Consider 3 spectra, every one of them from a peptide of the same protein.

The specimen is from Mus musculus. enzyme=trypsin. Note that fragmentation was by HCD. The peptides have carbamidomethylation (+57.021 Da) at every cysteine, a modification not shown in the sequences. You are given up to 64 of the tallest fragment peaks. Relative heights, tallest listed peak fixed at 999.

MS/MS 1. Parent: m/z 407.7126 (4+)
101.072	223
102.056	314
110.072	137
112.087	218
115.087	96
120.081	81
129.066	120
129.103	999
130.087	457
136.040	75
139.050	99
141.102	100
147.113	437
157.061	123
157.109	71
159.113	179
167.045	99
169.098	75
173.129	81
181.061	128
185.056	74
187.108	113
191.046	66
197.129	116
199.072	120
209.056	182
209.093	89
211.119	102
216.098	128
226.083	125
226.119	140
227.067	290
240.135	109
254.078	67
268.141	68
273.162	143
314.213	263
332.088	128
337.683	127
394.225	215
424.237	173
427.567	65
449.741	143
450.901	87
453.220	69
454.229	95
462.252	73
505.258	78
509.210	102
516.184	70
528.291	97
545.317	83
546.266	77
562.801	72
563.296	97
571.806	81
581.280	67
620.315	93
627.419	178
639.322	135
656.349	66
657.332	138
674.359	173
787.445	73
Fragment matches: 147.11 -> y1, 545.32 -> y4, 273.16 -> y4(2+), 674.36 -> y5, 337.68 -> y5(2+), 787.45 -> y6, 394.23 -> y6(2+), 424.24 -> y10(3+), 462.25 -> y11(3+), 620.32 -> b10(2+), 129.10 -> y1-H2O, 130.09 -> y1-NH3, 528.29 -> y4-NH3, 656.35 -> y5-H2O, 657.33 -> y5-NH3, 449.74 -> y7-NH3(2+), 226.08 -> b2-H2O, 227.07 -> b2-NH3, 216.10 -> a2, 101.07 -> immonium Q, 102.06 -> immonium E, 112.09 -> immonium R-NH3
Rank 1: NENARQQLERQNK
Confidence: secure, 99%
Other possibilities: none

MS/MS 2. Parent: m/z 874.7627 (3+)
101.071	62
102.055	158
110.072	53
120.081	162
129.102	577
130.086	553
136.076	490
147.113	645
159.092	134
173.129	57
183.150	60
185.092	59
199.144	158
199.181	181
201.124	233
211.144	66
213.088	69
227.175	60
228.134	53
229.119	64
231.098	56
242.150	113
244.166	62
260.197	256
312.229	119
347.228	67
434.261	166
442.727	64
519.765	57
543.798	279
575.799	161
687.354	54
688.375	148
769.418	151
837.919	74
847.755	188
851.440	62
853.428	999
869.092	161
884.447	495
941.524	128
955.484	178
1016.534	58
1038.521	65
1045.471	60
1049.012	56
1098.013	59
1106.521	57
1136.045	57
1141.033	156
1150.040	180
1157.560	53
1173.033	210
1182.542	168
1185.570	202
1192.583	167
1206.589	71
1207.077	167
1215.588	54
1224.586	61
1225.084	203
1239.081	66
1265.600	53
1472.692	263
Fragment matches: 147.11 -> y1, 260.20 -> y2, 347.23 -> y3, 434.26 -> y4, 575.80 -> y10(2+), 242.15 -> b2, 769.42 -> b6, 884.45 -> b7, 442.73 -> b7(2+), 955.48 -> b8, 1185.57 -> b10, 1472.69 -> b13, 1045.47 -> b18(2+), 129.10 -> y1-H2O, 130.09 -> y1-NH3, 543.80 -> y10-CH4SO(2+), 1182.54 -> y21-NH3(2+), 1038.52 -> b9-H2O, 519.77 -> b9-H2O(2+), 1173.03 -> b21-H2O(2+), 853.43 -> p-CH4SO(3+), 869.09 -> p-NH3(3+), 101.07 -> immonium Q, 102.06 -> immonium E
Rank 1: LQRELEDATETADAM[Oxidation]NREVSSLK
Confidence: secure, 99%
Other possibilities: none

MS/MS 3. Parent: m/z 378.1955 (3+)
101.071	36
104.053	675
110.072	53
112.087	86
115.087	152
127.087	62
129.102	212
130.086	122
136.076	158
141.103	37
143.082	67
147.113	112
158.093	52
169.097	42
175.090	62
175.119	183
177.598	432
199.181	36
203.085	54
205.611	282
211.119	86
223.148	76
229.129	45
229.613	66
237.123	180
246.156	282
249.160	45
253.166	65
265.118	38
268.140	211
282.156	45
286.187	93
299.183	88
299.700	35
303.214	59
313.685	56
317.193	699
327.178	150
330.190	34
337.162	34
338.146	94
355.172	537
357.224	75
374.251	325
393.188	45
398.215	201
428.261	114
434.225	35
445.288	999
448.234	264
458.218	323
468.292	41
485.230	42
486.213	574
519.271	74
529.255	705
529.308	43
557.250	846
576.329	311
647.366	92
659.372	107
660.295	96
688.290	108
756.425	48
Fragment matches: 147.11 -> y1, 303.21 -> y2, 374.25 -> y3, 445.29 -> y4, 223.15 -> y4(2+), 576.33 -> y5, 647.37 -> y6, 268.14 -> b2, 355.17 -> b3, 486.21 -> b4, 557.25 -> b5, 688.29 -> b6, 129.10 -> y1-H2O, 130.09 -> y1-NH3, 286.19 -> y2-NH3, 357.22 -> y3-NH3, 428.26 -> y4-NH3, 337.16 -> b3-H2O, 338.15 -> b3-NH3, 327.18 -> a3, 458.22 -> a4, 529.26 -> a5, 660.30 -> a6, 115.09 -> int(AA-CO), 143.08 -> int(AA), 175.09 -> int(MA-CO), 203.09 -> int(MA), 299.18 -> int(AAR), 101.07 -> immonium Q, 104.05 -> immonium M, 112.09 -> immonium R-NH3
Rank 1: [Gln->pyro-Glu]-QRSMAMAARK
Confidence: secure, 99%
Other possibilities: none

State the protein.
Myosin-9 (Myh9, Q8VDD5).